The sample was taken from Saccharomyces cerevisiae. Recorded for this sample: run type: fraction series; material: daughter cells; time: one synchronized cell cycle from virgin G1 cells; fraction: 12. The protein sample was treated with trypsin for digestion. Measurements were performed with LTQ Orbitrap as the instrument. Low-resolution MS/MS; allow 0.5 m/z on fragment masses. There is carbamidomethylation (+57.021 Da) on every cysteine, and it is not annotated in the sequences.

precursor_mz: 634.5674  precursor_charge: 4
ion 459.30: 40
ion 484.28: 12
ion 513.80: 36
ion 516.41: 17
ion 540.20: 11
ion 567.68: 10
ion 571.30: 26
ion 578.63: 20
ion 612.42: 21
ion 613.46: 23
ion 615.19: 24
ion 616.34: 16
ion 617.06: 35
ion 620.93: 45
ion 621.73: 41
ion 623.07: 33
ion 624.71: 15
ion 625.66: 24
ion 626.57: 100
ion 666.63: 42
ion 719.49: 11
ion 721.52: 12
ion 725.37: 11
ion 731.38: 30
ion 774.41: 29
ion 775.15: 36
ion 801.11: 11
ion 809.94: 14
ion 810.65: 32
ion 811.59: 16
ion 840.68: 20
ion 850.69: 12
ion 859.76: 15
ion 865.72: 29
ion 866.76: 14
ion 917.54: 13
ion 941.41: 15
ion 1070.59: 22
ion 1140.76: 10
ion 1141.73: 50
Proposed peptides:
  TSSSAEGVVVASESPVIAPHGSSHSR [0.90]
Formula: C105H171N33O40
Mass error: +1.7 ppm
Share of listed intensity explained: 17%
Bond coverage: 6 of 25
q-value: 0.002
Source protein: Phosphate system positive regulatory protein PHO4 (PHO4, P07270)
Species: Saccharomyces cerevisiae
Order not fixed by the main ion series: T1-S4, A5-V9, S12-E13, P15-R26
Explained peaks: 623.07 is y12++ | 666.63 is y13++ | 725.37 is y22+++ | 774.41 is y15++ | 801.11 is b17++ or y16-H2O++ | 809.94 is y16++ | 859.76 is y17++ | 917.54 is b10